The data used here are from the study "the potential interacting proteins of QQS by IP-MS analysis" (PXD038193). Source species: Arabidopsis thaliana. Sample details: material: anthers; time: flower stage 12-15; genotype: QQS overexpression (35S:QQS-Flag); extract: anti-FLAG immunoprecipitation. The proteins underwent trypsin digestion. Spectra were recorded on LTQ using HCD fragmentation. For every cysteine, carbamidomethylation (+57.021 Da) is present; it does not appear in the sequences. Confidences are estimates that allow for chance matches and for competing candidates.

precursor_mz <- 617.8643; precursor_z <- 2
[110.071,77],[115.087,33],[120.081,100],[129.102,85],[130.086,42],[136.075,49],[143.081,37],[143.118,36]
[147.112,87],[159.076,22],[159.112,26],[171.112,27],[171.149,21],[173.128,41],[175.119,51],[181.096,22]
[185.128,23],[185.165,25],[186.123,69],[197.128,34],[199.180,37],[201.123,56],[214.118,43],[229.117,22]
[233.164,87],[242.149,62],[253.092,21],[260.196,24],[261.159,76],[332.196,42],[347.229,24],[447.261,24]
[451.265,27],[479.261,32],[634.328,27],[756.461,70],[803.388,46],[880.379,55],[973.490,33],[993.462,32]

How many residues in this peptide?
Peptide length = 11 residues.

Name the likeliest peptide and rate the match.
LLDHPNVVSLK 0.99

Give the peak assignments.
110.071 (H immonium); 129.102 (y1-H2O+); 130.086 (y1-NH3+); 147.112 (y1+); 199.180 (a2+); 260.196 (y2+); 347.229 (y3+); 447.261 (y8++); 451.265 (a4+); 479.261 (b4+); 756.461 (y7+)

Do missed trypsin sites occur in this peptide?
Missed sites: 0.